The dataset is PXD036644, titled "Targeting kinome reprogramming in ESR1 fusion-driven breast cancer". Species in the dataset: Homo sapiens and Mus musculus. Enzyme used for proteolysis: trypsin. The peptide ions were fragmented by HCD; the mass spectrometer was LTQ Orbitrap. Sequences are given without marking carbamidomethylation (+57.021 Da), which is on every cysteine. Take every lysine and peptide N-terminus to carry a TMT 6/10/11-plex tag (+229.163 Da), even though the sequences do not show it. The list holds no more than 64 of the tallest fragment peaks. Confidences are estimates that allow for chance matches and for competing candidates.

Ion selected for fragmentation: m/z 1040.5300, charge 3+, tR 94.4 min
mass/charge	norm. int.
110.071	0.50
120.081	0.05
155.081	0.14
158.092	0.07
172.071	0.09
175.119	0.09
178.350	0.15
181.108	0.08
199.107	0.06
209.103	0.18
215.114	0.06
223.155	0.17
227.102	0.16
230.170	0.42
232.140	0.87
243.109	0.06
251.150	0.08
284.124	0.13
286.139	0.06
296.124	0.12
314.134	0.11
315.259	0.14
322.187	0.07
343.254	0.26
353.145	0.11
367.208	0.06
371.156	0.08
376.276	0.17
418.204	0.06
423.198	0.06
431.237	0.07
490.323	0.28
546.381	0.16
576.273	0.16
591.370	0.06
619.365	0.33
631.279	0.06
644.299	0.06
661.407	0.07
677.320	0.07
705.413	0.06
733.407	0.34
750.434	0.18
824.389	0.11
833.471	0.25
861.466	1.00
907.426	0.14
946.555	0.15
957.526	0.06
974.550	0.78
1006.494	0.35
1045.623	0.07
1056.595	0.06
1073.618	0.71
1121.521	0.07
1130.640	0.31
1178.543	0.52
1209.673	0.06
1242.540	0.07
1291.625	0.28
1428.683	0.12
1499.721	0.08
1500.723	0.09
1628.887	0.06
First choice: LFENQLVGPESIAHIGDVM[Oxidation]FTGTADGR (0.99)
Calculated monoisotopic mass: 3118.5596 Da
Precursor mass error: +2.7 ppm
Share of listed intensity explained: 90%
Bonds covered: 15 of 26
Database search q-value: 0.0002
Neutral mass: 3118.568 Da
Residues the ladder does not order: P9-I15, G16-M19, G22-T23, A24-D25
Interpreted peaks:
imm. H: 110.071
imm. F: 120.081
internal-GP: 155.081
y(1)-NH3: 158.092
y(1): 175.119
internal-AH-CO: 181.108
internal-PE-CO: 199.107
internal-AH: 209.103
y(2)-NH3: 215.114
internal-HI-CO: 223.155
internal-PE: 227.102
tag ion: 230.170
y(2): 232.140
internal-NQ: 243.109
internal-HI: 251.150
internal-GPE: 284.124
internal-IGD: 286.139
internal-PES-H2O: 296.124
internal-PES: 314.134
a(1): 315.259
internal-IAH: 322.187
b(1): 343.254
internal-GPES: 371.156
y(4): 418.204
internal-HIGD: 423.198
b(2): 490.323
y(6): 576.273
a(3): 591.370
b(3): 619.365
y(7): 677.320
a(4): 705.413
b(4): 733.407
y(8): 824.389
a(5): 833.471
b(5): 861.466
y(9)-CH4SO: 907.426
a(6): 946.555
b(6)-NH3: 957.526
b(6): 974.550
y(10)-CH4SO: 1006.494
a(7): 1045.623
b(7)-NH3: 1056.595
b(7): 1073.618
y(11)-CH4SO: 1121.521
b(8): 1130.640
y(12)-CH4SO: 1178.543
b(9)-H2O: 1209.673
y(12): 1242.540
y(13)-CH4SO: 1291.625
y(14)-CH4SO: 1428.683
y(15)-CH4SO: 1499.721
y(15)-CH4SO iso1: 1500.723